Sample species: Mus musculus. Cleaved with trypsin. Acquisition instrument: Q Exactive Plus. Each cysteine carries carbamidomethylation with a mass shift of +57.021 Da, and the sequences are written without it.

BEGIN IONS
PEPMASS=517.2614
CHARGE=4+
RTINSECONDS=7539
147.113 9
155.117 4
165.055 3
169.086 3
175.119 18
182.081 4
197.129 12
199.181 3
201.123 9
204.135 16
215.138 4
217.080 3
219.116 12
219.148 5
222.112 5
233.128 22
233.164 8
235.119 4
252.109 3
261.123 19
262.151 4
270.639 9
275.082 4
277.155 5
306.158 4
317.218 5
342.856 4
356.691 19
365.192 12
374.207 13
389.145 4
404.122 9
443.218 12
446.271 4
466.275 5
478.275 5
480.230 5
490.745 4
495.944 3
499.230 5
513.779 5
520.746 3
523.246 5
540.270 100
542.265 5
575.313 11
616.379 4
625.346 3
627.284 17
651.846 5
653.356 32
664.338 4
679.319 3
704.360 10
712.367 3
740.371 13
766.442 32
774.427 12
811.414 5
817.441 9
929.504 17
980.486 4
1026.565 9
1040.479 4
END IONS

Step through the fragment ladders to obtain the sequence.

The precursor m/z of 517.2614 at charge 4+ translates to a neutral mass of 2065.016 Da.

y fragments, read from the C-terminus, starting with one water and one proton (19.018):
y1 175.119: +156.101 = R
y2 306.158: +131.039 = M
y3 443.218: +137.060 = H
y4 540.270: +97.052 = P
y5 653.356: +113.086 = L/I
y6 766.442: +113.086 = L/I
y7 929.504: +163.062 = Y
y8 1026.565: +97.061 = P
Going from the last y ion to the whole peptide (MH+): 1039.46 = a stretch of undetermined residues

Starting from a proton (1.007), the b series reads from the N-terminus:
b? 499.230: +498.223 = a stretch of undetermined residues
b? 627.284: +128.054 = Q
b? 740.371: +113.087 = L/I
b? 811.414: +71.043 = A
b? 1040.479: +229.065 = a gap that fits D + N (order open)

Combined: {498.223}QLA{229.065}PYLLPHMR. These steps give only the mass of each gap. I and L are not distinguished.

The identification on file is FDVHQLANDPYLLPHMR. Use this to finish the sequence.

498.223 = FDVH (calculated 498.223)
229.065 = ND (calculated 229.070)
The peptide's calculated mass is 2065.020 Da.

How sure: almost certain
Explained peaks: 175.119 -> y(1); 222.112 -> y(3)²⁺; 233.128 -> PY-CO internal; 235.119 -> PH internal; 261.123 -> PY internal; 270.639 -> y(4)²⁺; 277.155 -> YL internal; 306.158 -> y(2); 342.856 -> y(8)³⁺; 365.192 -> VHQ internal; 374.207 -> PYL internal; 443.218 -> y(3); 478.275 -> VHQL internal; 499.230 -> b(4); 513.779 -> y(8)²⁺; 520.746 -> b(9)²⁺; 523.246 -> y(4)-NH3; 540.270 -> y(4); 627.284 -> b(5); 653.356 -> y(5); 740.371 -> b(6); 766.442 -> y(6); 811.414 -> b(7); 929.504 -> y(7); 1026.565 -> y(8); 1040.479 -> b(9)